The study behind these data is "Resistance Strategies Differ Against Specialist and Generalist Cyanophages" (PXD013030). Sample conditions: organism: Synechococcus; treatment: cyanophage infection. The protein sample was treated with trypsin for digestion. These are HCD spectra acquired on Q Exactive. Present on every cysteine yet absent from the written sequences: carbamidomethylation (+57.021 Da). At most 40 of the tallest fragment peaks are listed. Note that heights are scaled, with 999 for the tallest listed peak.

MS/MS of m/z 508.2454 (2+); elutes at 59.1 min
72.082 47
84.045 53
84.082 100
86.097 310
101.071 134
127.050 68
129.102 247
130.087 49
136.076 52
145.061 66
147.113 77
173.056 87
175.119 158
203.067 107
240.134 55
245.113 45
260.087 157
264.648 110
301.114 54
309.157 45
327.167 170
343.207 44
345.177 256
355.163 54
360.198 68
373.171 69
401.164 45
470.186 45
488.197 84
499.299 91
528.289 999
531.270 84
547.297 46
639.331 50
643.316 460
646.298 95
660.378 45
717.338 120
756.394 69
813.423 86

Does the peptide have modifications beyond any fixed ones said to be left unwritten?
Yes, namely deamidation on N2.

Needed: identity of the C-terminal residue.
Arginine, written R.

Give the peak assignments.
175.119: y1
360.198: y3
528.289: y5
264.648: y5^2
643.316: y6
756.394: y7
813.423: y8
203.067: b2
260.087: b3
373.171: b4
488.197: b5
355.163: b4-H2O
470.186: b5-H2O
345.177: a4
145.061: internal N[Deamidated]G-CO
173.056: internal N[Deamidated]G
401.164: internal N[Deamidated]GID
84.045: imm. Q-NH3
86.097: imm. L/I
101.071: imm. Q

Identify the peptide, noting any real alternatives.
SN[Deamidated]GIDPAGQR
Confidence: confident, 98%
Not ruled out: -

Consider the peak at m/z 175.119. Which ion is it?
At m/z 175.119: y1, corresponding to the last residue (R), charge 1+.